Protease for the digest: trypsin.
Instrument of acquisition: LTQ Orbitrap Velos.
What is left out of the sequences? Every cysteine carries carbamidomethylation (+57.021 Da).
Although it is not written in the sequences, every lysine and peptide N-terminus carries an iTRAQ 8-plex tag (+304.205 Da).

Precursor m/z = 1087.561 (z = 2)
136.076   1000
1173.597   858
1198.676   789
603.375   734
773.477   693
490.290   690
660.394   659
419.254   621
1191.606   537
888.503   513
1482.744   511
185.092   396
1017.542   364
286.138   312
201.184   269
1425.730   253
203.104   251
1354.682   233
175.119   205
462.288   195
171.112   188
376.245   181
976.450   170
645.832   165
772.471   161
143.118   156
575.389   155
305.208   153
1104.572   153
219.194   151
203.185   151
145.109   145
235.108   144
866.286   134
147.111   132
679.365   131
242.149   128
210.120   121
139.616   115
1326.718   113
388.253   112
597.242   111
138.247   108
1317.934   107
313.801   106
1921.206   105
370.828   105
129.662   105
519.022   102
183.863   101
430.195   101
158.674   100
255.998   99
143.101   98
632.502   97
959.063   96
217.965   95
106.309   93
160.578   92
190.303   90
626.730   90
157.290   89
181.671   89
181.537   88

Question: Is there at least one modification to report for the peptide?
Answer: Negative.

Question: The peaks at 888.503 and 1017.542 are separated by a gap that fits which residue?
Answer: Peak-to-peak difference 129.039; matches glutamate (E), residue mass 129.043.

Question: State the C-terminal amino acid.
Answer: That is threonine (T).

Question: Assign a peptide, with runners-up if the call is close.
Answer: NALGIDESSYAGILGSTTT
Reliability: 99%

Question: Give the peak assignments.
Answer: 136.08 is imm(Y); 143.12 is int LG-CO; 171.11 is int LG; 203.10 is y2-H2O; 235.11 is int YA; 242.15 is int ALG; 286.14 is int GID; 305.21 is cleaved tag; 419.25 is b1; 462.29 is a2; 490.29 is b2; 575.39 is a3; 603.38 is b3; 660.39 is b4; 773.48 is b5; 888.50 is b6; 1017.54 is b7; 1104.57 is b8; 1173.60 is b9-H2O; 1191.61 is b9; 1354.68 is b10; 1425.73 is b11; 1482.74 is b12

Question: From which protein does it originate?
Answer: Vesicle transport protein (PHATRDRAFT_42946, B7FQ40), residues 177 to 195.

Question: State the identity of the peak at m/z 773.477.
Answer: Ion b5 is the peak at m/z 773.477: the first 5 residues (NALGI), charge 1+.

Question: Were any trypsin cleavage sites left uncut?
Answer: Missed cleavages: none.

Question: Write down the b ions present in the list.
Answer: b1, b2, b3, b4, b5, b6, b7, b8, b9, b10, b11 and b12.